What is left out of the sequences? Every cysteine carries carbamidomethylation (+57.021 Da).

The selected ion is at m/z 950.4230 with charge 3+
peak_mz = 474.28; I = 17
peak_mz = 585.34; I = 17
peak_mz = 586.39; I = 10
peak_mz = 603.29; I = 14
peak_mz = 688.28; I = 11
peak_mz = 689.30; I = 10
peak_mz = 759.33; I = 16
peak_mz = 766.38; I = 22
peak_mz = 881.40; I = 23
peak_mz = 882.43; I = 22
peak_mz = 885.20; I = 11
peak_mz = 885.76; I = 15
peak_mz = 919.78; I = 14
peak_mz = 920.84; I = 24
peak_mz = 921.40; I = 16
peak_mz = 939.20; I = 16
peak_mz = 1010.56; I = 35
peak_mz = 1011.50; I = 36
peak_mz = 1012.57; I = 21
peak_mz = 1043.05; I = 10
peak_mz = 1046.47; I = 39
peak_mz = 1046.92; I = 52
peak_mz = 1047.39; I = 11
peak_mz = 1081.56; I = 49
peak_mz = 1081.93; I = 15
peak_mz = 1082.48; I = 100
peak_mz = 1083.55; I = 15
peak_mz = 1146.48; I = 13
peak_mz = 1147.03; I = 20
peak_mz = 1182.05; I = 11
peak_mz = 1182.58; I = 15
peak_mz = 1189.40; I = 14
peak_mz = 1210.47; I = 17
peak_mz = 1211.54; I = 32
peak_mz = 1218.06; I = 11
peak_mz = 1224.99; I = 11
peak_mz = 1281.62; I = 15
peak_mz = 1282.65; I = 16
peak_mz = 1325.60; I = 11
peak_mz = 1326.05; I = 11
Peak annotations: y4 at 474.28 | y5 +E at 603.29 | y6 +Y at 766.38 | y7 +D at 881.40 | y8 +E at 1010.56 | y9 +A at 1081.56 | y10 +E at 1210.47 | y11 +A at 1281.62 | y19(2+) at 1046.47 | y20(2+) +A at 1081.93 | y21(2+) +E at 1146.48 | b7 at 688.28 | b8 +A at 759.33 | b18(2+) at 885.20 | b19(2+) +A at 920.84 | y5-H2O at 585.34
Peptide candidates:
#1 LSTDAAEAPRPSDGAEAEAEDYEAEVR - 0.90
Theoretical neutral mass: 2848.2635 Da; Intensity explained: 40%; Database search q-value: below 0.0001; Organism: Prymnesium parvum

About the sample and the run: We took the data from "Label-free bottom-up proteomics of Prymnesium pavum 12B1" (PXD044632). Sample origin: Prymnesium parvum. Experimental condition: strain: 12B1; material: lyophilized cell pellet; extract: tryptic peptides (urea/SDS lysate). Digested with trypsin. The instrument in this experiment was Orbitrap Fusion; ions were fragmented by CID. Fragment m/z values are accurate only to about 0.5.